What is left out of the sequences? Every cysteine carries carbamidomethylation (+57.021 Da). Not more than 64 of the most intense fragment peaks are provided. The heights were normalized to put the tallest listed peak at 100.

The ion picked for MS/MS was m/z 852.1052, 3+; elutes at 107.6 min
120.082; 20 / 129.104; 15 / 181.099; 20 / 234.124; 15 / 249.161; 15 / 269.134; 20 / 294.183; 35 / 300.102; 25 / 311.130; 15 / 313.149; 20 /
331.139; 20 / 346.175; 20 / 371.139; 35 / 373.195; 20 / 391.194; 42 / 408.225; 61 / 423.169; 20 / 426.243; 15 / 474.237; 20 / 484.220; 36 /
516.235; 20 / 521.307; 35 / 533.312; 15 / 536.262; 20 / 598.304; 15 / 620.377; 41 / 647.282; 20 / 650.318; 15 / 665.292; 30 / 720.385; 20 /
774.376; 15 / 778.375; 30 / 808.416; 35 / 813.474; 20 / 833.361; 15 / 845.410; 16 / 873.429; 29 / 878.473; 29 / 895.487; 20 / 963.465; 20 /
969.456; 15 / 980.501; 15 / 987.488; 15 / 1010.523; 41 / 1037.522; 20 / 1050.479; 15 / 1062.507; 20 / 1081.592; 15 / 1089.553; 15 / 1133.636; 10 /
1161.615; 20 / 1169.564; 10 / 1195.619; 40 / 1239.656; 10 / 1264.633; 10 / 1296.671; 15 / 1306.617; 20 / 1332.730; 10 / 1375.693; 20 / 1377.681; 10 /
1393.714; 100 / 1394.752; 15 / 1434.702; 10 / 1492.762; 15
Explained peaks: 120.082 -> Imm-F | 129.104 -> y1-H2O | 294.183 -> y2 | 300.102 -> b3-H2O | 313.149 -> int(PTN) | 371.139 -> b4-H2O | 391.194 -> y3-NH3 | 408.225 -> y3 | 484.220 -> b5-H2O | 521.307 -> y4 | 598.304 -> y10^2+ | 620.377 -> y5 | 647.282 -> b6-H2O | 665.292 -> b6 | 778.375 -> b7 | 878.473 -> y7-NH3 | 895.487 -> y7 | 963.465 -> b9 | 1010.523 -> y8 | 1161.615 -> b11 | 1195.619 -> y10 | 1296.671 -> y11 | 1375.693 -> y12-H2O | 1393.714 -> y12 | 1492.762 -> y13
Hits:
1) EGMALYLQGVVPTNADQFVINFK | 99%
Modifications: none | Monoisotopic mass: 2553.2937 Da | Explained intensity: 55% | Cleavages seen: 13 of 22 | Protein match: Uncharacterized protein lgals4 isoform X3 (lgals4, A0A9R0BDJ3) | Position in protein: 735-757 | Species: Cyprinus carpio | Precursor neutral mass: 2553.294 Da | Order not fixed by the main ion series: E1-Y6, Q8-G9, N14-A15, Q17-F18, F22-K23

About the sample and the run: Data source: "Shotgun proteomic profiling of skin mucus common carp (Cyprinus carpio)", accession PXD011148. The material is from Cyprinus carpio. The study examines how common carp skin mucus proteins change after exposure to the ciliate parasite Ichthyophthirius multifiliis. Fish were exposed by cohabitation with naturally infected gourami, and their skin mucus was sampled at 1 and 9 days post-exposure, alongside non-exposed controls (3 fish per group). Mucus solubilized in urea/thiourea/CHAPS lysis buffer, sonicated; 1D SDS-PAGE, silver staining, in-gel trypsin digestion; nano-LC on a 25 cm PepMap C18 column, TripleTOF 5600+ with IDA library runs and SWATH quantification. Recorded for this sample: material: skin mucus; treatment: Ichthyophthirius multifiliis exposure by cohabitation; time: 9 days post-exposure; group: exposed 9 days. Proteins were proteolysed with trypsin. Source instrument: TripleTOF 5600.